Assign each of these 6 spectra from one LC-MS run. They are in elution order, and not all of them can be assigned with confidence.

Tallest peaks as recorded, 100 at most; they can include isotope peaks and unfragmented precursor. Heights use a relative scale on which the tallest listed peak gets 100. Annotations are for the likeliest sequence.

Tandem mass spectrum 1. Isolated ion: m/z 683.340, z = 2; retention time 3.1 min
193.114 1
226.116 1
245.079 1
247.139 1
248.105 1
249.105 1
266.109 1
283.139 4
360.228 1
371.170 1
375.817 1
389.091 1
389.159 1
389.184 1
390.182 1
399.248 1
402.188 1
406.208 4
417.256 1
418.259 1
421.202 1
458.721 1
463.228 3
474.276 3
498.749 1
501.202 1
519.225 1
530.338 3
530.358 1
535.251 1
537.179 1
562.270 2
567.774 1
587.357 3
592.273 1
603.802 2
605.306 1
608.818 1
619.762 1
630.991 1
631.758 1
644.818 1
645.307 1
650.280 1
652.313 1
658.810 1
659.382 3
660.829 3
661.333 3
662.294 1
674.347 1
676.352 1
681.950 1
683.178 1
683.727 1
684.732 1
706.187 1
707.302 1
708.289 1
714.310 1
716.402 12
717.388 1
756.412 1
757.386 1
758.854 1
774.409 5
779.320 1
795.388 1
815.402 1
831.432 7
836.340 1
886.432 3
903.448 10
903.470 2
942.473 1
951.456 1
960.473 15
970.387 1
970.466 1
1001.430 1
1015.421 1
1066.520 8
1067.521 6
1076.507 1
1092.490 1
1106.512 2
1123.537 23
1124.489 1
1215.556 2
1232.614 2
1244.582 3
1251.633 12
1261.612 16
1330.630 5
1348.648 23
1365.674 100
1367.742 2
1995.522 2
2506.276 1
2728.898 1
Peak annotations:
b2-NH3: 226.12
b3-NH3: 389.18
y3-H2O: 399.25
b3: 406.21
y3: 417.26
y3 isotope: 418.26
y4: 530.34
y8 2+: 562.27
b4: 592.27
y5: 659.38
b5: 707.30
y6-NH3: 757.39
y6: 774.41
b6: 836.34
y7: 960.47
y8-NH3: 1106.51
y8: 1123.54
y9: 1251.63
parent: 1365.67
Potential peptides:
- NKYE[+57.0215]DEINKR | toss-up, 60%
- NKYEDE[+57.0215]INKR | long shot, 5%
- anything else | long shot, 35%

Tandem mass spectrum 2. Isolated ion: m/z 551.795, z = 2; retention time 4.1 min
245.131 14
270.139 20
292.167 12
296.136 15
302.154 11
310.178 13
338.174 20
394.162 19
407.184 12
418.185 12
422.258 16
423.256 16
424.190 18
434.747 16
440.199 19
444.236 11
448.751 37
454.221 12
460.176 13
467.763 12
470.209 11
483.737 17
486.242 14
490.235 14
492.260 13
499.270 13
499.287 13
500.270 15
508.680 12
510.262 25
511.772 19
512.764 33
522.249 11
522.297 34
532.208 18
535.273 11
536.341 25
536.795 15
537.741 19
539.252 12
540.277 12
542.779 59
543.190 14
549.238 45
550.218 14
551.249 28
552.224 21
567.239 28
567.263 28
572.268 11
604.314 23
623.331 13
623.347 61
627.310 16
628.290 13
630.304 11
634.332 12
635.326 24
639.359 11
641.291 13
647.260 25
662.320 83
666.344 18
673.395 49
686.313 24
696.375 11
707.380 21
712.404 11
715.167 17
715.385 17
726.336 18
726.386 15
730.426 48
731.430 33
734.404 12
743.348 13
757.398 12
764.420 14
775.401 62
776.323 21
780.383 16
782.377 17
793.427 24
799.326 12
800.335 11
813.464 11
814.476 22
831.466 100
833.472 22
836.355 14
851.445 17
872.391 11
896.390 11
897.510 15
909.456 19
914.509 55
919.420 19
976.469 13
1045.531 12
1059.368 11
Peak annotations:
y2-H2O: 292.17
internal TGH: 296.14
y2: 310.18
y3: 423.26
y8-H2O 2+: 448.75
y9-H2O 2+: 499.27
y4: 536.34
b6-H2O: 549.24
b6: 567.26
b7-H2O: 662.32
y5: 673.40
y6: 730.43
y6 isotope: 731.43
b8-H2O: 775.40
b8: 793.43
y7-H2O: 813.46
y7: 831.47
y8: 914.51
Potential peptides:
- STT[-18.0106]TGHLIYK | likely, 80%
- anything else | long shot, 20%

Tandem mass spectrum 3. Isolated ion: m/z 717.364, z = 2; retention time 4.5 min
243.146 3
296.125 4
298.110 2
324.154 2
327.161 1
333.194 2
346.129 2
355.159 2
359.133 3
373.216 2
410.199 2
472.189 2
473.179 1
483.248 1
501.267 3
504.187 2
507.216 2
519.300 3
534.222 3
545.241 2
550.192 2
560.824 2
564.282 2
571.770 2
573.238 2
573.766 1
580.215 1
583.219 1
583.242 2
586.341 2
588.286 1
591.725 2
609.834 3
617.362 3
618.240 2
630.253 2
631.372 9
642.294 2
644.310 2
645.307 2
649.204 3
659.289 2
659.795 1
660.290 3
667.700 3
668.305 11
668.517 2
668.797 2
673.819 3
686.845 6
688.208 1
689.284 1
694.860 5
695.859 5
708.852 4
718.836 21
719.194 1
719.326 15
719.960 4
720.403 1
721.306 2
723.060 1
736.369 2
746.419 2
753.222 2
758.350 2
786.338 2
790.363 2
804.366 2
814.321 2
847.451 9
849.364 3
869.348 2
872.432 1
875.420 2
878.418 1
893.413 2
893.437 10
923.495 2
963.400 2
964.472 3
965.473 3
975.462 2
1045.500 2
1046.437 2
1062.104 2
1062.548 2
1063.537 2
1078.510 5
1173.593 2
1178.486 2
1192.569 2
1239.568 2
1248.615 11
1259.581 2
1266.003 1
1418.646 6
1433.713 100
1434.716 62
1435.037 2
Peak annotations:
b2: 243.15
b3-NH3: 355.16
y4-NH3: 501.27
y5: 631.37
parent-NH3 2+: 708.85
y6: 746.42
b7-NH3: 786.34
y7: 847.45
b9: 1045.50
y9: 1062.55
y10-H2O: 1173.59
y11: 1248.62
Potential peptides:
- [+57.0215]-KGESQTDIEITR | long shot, 25%
- K[+57.0215]GESQTDIEITR | long shot, 15%
- anything else | toss-up, 60%

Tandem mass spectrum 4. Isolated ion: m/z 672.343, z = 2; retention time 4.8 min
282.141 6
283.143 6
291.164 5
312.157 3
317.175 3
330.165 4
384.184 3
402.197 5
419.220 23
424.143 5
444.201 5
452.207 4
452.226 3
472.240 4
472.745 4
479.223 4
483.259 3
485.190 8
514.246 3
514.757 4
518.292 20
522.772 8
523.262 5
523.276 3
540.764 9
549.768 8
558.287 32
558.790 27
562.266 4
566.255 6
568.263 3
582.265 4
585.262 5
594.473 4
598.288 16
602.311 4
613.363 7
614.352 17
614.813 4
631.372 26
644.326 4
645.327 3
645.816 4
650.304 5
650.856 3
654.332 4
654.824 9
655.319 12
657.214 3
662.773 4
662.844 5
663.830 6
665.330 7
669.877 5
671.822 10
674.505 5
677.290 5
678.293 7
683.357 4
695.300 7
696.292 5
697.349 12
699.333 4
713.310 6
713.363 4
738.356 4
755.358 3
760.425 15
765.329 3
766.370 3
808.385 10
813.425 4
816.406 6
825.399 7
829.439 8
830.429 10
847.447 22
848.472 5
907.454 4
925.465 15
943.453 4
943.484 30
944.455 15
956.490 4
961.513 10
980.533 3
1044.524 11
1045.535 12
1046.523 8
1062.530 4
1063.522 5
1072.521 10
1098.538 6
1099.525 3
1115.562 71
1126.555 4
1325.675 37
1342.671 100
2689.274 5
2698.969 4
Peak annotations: no ion series assigned
Potential peptides: no peptide assigned

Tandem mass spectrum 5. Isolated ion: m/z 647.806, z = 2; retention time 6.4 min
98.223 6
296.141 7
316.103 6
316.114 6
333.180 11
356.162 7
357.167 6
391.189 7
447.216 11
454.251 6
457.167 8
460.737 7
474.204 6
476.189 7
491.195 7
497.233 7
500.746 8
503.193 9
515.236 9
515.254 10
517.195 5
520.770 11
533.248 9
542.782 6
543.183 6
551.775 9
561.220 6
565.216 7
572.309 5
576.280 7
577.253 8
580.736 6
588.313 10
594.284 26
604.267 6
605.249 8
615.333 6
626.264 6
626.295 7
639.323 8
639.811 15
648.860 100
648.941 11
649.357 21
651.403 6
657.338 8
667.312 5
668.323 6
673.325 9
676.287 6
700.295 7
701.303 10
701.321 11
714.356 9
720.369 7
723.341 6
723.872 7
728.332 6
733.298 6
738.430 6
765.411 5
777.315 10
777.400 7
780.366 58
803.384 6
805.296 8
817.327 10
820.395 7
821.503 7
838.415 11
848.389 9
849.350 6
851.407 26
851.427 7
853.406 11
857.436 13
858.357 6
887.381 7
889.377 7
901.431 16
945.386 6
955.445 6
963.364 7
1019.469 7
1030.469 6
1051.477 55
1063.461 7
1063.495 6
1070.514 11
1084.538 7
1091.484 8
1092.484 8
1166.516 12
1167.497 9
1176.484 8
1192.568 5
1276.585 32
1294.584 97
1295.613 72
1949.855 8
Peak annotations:
internal DAE: 316.11
y2: 333.18
y3: 447.22
b5-H2O: 497.23
b5: 515.25
y4-H2O: 576.28
y4-NH3: 577.25
y4: 594.28
a6: 673.33
b6: 701.32
y5: 780.37
a7: 820.40
b7: 848.39
y6: 851.41
y8: 1051.48
y9: 1166.52
Potential peptides:
- KDAEAWFNE[+57.0215]K | likely, 70%
- KDAEAWFNEK[+57.0215] | long shot, 5%
- anything else | long shot, 25%

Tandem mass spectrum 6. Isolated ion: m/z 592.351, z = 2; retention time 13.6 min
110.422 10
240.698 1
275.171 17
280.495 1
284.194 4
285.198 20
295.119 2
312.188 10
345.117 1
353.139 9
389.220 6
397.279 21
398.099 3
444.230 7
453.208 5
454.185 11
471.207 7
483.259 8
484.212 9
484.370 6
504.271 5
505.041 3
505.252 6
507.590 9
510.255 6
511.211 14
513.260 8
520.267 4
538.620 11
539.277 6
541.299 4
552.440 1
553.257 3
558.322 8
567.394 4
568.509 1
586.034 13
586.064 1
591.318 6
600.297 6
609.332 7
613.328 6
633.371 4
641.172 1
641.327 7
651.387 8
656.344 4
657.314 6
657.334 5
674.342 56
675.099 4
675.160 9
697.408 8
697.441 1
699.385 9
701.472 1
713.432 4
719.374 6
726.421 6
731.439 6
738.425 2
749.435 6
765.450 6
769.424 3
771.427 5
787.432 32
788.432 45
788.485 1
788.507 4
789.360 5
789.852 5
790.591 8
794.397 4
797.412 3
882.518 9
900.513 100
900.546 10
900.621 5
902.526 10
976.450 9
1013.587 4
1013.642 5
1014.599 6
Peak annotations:
y3: 275.17
b2: 284.19
y4: 389.22
b3: 397.28
b5: 567.39
y6-NH3: 600.30
y7-H2O: 656.34
y7-NH3: 657.31
y7: 674.34
y8-H2O: 769.42
y8: 787.43
y9-H2O: 882.52
y9: 900.51
y10: 1013.59
Potential peptides:
- [+57.0215]-ILLLGLDNAGK | very likely, 85%
- anything else | long shot, 15%

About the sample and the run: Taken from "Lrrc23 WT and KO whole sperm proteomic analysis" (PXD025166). The sample comes from Mus musculus. Recorded for this sample: material: sperm; genotype: Lrrc23 knockout; extract: urea lysate, trypsin digest. Digest: trypsin. MS used: timsTOF Pro.